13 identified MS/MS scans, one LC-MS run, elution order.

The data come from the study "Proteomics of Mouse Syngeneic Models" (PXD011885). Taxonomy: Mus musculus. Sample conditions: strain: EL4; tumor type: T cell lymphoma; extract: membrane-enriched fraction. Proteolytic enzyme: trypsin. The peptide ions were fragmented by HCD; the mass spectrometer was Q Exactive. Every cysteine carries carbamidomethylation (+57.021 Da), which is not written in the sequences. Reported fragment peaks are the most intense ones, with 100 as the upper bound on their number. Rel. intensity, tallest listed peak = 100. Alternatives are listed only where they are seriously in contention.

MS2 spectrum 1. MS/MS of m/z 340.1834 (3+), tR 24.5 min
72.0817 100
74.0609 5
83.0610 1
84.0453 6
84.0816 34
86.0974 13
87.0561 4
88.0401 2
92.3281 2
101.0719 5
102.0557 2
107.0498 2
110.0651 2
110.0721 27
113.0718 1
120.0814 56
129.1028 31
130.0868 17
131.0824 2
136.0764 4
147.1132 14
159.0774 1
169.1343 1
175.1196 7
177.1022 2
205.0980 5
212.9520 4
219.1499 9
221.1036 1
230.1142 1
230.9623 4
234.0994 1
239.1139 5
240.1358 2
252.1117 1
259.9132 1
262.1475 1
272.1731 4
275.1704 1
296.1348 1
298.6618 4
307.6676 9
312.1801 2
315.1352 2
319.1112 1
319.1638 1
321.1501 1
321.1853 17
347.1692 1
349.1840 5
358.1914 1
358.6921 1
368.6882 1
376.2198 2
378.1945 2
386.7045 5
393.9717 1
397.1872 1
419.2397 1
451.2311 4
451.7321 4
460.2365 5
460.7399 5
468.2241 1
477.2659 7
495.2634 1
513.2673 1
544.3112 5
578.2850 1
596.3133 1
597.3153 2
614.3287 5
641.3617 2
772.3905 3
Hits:
  VFGTHTTQK [very high]
Matched intensity: 79%; Backbone bonds with an ion: 8 of 8
Ion assignments:
72.0817: imm(V)
74.0609: y1++
84.0453: imm(Q-NH3)
84.0816: imm(K-NH3)
101.0719: imm(Q)
110.0721: imm(H)
120.0814: imm(F)
129.1028: y1-H2O
130.0868: y1-NH3
131.0824: internal GT-CO
147.1132: y1
159.0774: internal GT
177.1022: internal FG-CO
205.0980: internal FG
219.1499: a2
221.1036: internal TH-H2O
230.1142: internal TQ
239.1139: internal TH
275.1704: y2
296.1348: internal GTH
298.6618: y5-H2O++
307.6676: y5++
349.1840: y6-H2O++
358.1914: y6++
376.2198: y3
378.1945: y7-NH3++
386.7045: y7++
397.1872: internal GTHT
451.2311: y8-H2O++
451.7321: y8-H2O++ M+1
460.2365: y8++
460.7399: y8++ M+1
468.2241: internal HTTQ
477.2659: y4
596.3133: y5-H2O
614.3287: y5
772.3905: y7

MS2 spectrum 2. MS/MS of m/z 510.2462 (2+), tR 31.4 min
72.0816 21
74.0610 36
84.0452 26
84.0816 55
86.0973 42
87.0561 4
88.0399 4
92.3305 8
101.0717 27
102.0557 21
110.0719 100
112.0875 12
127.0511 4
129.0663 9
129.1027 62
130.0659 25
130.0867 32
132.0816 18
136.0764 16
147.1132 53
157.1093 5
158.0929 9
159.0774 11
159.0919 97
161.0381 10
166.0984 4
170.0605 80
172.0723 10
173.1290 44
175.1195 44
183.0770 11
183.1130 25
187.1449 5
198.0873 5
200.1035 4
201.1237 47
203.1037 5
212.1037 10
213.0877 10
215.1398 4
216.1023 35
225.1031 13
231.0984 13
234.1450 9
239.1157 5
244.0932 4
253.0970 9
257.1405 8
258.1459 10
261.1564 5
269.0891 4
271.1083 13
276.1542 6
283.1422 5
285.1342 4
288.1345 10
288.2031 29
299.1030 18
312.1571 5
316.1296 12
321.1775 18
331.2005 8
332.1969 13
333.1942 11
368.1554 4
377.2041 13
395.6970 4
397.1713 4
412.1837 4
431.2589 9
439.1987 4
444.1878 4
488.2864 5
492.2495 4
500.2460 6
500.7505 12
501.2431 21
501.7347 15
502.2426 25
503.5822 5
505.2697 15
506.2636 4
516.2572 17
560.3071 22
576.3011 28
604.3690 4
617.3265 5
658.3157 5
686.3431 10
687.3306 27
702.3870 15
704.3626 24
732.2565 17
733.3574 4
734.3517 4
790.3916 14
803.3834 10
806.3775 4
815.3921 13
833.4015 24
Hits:
  WEQAGATEK [very high]
Matched intensity: 37%; Backbone bonds with an ion: 6 of 8
Ion assignments:
74.0610: imm(T)
84.0452: imm(E-H2O)
84.0816: imm(K-NH3)
101.0717: imm(Q)
102.0557: imm(E)
129.1027: y1-H2O
130.0867: y1-NH3
147.1132: y1
159.0919: imm(W)
200.1035: internal AGA
258.1459: y2-H2O
276.1542: y2
288.1345: a2
316.1296: b2
377.2041: y3
444.1878: b3
501.2431: precursor-H2O++
501.7347: precursor-NH3++
576.3011: y6
686.3431: y7-H2O
687.3306: y7-NH3
704.3626: y7
815.3921: y8-H2O
833.4015: y8

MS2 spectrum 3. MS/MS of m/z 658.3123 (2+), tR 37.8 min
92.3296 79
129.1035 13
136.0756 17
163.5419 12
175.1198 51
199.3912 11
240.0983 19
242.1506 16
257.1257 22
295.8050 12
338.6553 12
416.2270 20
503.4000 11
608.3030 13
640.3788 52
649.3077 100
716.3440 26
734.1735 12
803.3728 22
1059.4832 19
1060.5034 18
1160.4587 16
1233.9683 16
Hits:
  QQQQSGGWGSPR [high]
Matched intensity: 48%; Backbone bonds with an ion: 5 of 11
Ion assignments:
175.1198: y1
240.0983: b2-NH3
257.1257: b2
416.2270: y4
649.3077: precursor-H2O++
716.3440: y7
803.3728: y8
1059.4832: y10

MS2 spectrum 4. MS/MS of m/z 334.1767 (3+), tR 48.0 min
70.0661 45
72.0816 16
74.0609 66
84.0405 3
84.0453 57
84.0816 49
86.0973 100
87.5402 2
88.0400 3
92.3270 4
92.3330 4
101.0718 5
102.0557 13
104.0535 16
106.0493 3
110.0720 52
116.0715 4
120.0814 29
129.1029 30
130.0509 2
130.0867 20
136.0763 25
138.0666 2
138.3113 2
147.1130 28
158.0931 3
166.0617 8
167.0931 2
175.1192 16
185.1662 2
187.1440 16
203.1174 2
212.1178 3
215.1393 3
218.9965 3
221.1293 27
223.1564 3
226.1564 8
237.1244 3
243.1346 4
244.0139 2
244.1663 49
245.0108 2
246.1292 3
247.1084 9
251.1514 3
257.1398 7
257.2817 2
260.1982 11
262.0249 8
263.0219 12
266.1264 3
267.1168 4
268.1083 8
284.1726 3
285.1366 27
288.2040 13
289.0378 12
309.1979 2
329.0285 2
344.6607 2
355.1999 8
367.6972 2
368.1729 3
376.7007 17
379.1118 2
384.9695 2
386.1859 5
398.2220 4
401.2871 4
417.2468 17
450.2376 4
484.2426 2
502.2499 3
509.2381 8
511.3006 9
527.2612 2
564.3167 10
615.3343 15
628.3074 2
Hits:
  TFHIEEPK [very high]
Matched intensity: 70%; Backbone bonds with an ion: 7 of 7
Ion assignments:
70.0661: imm(P)
74.0609: y1++
84.0453: imm(E-H2O)
84.0816: imm(K-NH3)
86.0973: imm(L/I)
102.0557: imm(E)
110.0720: imm(H)
120.0814: imm(F)
129.1029: y1-H2O
130.0867: y1-NH3
147.1130: y1
215.1393: internal IE-CO
221.1293: a2
223.1564: internal HI-CO
226.1564: y2-H2O
243.1346: internal IE
244.1663: y2
251.1514: internal HI
257.1398: internal FH-CO
285.1366: internal FH
355.1999: y3-H2O
367.6972: y6-H2O++
368.1729: b3-H2O
376.7007: y6++
386.1859: b3
398.2220: internal FHI
450.2376: y7++
484.2426: y4-H2O
502.2499: y4
509.2381: internal HIEE
527.2612: internal FHIE
615.3343: y5
628.3074: b5

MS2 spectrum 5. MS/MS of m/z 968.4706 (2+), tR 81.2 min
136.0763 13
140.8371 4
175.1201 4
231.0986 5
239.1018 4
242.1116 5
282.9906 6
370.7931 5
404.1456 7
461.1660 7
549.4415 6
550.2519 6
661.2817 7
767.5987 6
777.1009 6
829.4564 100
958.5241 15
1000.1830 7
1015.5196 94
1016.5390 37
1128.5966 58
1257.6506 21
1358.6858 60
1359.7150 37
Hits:
  EEYGVTELGEPSNSAVVR [high]
Matched intensity: 72%; Backbone bonds with an ion: 6 of 17
Ion assignments:
136.0763: imm(Y)
175.1201: y1
231.0986: a2
404.1456: b3-H2O
461.1660: b4-H2O
661.2817: b6-H2O
829.4564: y8
1015.5196: y10
1128.5966: y11
1257.6506: y12
1358.6858: y13

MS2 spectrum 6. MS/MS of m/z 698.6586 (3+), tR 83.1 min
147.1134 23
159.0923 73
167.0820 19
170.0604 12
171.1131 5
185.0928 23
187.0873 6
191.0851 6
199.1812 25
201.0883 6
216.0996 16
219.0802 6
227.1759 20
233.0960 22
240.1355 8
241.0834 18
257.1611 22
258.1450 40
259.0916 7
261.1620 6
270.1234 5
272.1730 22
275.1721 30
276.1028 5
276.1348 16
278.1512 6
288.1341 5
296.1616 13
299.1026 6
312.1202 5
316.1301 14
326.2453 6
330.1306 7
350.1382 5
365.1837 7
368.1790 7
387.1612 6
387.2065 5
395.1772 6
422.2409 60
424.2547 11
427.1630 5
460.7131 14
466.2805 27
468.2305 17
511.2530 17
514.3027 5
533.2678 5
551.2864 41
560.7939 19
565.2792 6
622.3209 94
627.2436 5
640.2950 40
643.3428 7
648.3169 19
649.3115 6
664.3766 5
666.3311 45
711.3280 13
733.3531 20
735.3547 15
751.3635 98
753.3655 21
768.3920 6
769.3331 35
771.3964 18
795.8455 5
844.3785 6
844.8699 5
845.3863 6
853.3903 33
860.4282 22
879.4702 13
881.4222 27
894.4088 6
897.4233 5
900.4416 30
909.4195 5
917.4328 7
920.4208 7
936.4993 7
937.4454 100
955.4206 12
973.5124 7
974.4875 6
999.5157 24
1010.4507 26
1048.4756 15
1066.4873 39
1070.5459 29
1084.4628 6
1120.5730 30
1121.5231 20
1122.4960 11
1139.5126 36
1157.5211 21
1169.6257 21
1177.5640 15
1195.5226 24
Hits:
  EMKPPTSQEEWEAEFQK [very high]
Matched intensity: 62%; Backbone bonds with an ion: 11 of 16
Ion assignments:
147.1134: y1
159.0923: imm(W)
201.0883: internal EA
216.0996: internal SQ
233.0960: a2
241.0834: internal EE-H2O
257.1611: y2-H2O
258.1450: y2-NH3
259.0916: internal EE
275.1721: y2
276.1348: internal FQ
278.1512: internal PPT-H2O
288.1341: internal EW-CO
296.1616: internal PPT
312.1202: internal EAE-H2O
316.1301: internal EW
330.1306: internal EAE
422.2409: y3
424.2547: internal KPPT
460.7131: y7-NH3++
468.2305: b4-H2O
511.2530: internal PPTSQ
533.2678: y4-H2O
551.2864: y4
565.2792: b5-H2O
622.3209: y5
640.2950: internal PPTSQE
666.3311: b6-H2O
733.3531: y6-H2O
751.3635: y6
753.3655: b7-H2O
844.3785: y14-H2O++
844.8699: y14-NH3++
853.3903: y14++
881.4222: b8-H2O
917.4328: y15++
920.4208: y7-NH3
937.4454: y7
1048.4756: y8-H2O
1066.4873: y8
1139.5126: b10-H2O
1157.5211: b10
1195.5226: y9

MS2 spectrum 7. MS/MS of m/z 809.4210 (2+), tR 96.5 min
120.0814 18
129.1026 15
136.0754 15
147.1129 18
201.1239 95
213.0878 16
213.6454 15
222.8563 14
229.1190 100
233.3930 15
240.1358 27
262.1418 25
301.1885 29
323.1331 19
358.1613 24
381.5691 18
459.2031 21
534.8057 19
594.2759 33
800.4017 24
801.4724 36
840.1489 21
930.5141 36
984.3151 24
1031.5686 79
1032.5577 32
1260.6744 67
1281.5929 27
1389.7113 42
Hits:
  VEETQTELLEALDK [very high]
Matched intensity: 61%; Backbone bonds with an ion: 7 of 13
Ion assignments:
129.1026: y1-H2O
147.1129: y1
201.1239: a2
229.1190: b2
262.1418: y2
358.1613: b3
800.4017: precursor-H2O++
801.4724: y7
930.5141: y8
1031.5686: y9
1260.6744: y11
1389.7113: y12

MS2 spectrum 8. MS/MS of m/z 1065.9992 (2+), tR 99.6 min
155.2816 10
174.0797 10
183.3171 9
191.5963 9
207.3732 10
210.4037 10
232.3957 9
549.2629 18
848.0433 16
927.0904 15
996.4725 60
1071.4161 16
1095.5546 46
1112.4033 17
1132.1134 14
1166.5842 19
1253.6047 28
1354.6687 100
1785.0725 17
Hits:
  ESASSSEVTSAVYNAVSEGTR [high]
Matched intensity: 63%; Backbone bonds with an ion: 6 of 20
Ion assignments:
549.2629: y5
996.4725: y9
1095.5546: y10
1166.5842: y11
1253.6047: y12
1354.6687: y13

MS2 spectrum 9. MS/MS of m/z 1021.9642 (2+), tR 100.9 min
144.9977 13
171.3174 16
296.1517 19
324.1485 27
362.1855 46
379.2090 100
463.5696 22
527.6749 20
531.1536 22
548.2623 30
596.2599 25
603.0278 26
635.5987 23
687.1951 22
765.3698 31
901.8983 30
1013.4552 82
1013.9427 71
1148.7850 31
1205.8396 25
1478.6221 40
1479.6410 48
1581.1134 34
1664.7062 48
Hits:
  QLHWAEYIENYCMGTK [high]
Matched intensity: 53%; Backbone bonds with an ion: 4 of 15
Ion assignments:
296.1517: internal HW-CO
324.1485: internal HW
362.1855: b3-NH3
379.2090: b3
548.2623: b4-NH3
596.2599: y5
765.3698: b6
1013.4552: precursor-NH3++
1478.6221: y12
1664.7062: y13

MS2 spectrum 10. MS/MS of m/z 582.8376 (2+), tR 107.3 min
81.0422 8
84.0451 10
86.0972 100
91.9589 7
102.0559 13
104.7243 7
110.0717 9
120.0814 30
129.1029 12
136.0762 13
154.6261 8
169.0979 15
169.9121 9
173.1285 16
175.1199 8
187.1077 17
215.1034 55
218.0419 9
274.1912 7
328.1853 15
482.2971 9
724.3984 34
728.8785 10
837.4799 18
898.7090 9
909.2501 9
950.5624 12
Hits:
  DVLLTFVTTR [high]
Matched intensity: 62%; Backbone bonds with an ion: 4 of 9
Ion assignments:
86.0972: imm(L/I)
120.0814: imm(F)
175.1199: y1
187.1077: a2
215.1034: b2
328.1853: b3
724.3984: y6
837.4799: y7
950.5624: y8

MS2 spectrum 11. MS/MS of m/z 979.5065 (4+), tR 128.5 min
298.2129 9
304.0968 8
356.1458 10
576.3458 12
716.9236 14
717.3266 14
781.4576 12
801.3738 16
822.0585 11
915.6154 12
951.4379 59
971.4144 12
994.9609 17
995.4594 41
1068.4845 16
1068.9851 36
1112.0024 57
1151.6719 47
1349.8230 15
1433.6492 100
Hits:
  VVVLSSRPVVDVVTELSFSPEEIPVHEVECSYSAR [high]
Matched intensity: 83%; Backbone bonds with an ion: 9 of 34
Ion assignments:
298.2129: b3
356.1458: internal PEE
576.3458: b11++
716.9236: b14-H2O++
717.3266: y12++
781.4576: b15-H2O++
951.4379: y16++
971.4144: y8
994.9609: y17++
1068.4845: y18++
1068.9851: y18++ M+1
1112.0024: y19++
1151.6719: b11
1349.8230: b13
1433.6492: y12

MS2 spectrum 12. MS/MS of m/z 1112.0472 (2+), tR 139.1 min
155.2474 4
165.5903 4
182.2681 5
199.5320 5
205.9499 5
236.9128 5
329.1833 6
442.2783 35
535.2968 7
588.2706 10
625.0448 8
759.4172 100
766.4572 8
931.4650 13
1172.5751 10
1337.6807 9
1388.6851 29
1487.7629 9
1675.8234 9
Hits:
  QSLFEMVSELQGDPGYPLGR [high]
Matched intensity: 73%; Backbone bonds with an ion: 6 of 19
Ion assignments:
329.1833: b3
442.2783: y4
588.2706: b5-NH3
759.4172: y7
931.4650: y9
1388.6851: y13
1487.7629: y14

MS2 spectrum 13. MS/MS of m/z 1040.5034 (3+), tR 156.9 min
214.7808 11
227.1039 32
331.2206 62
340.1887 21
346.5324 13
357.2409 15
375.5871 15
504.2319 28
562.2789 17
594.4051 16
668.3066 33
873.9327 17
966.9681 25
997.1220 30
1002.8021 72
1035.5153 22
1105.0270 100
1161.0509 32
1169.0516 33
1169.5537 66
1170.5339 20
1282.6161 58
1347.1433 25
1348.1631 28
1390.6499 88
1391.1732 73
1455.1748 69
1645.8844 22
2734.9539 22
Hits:
  LPESENLQEFWANLIGGVDMVTDDDRR [high]
Matched intensity: 70%; Backbone bonds with an ion: 12 of 26
Ion assignments:
227.1039: internal PE
331.2206: y2
340.1887: b3
504.2319: y8++
668.3066: y12++
873.9327: y16++
966.9681: y17++
1002.8021: y26+++
1105.0270: y19++
1169.0516: y20++
1169.5537: b10-H2O
1170.5339: b10-NH3
1282.6161: y22++
1347.1433: y23++
1390.6499: y24++
1455.1748: y25++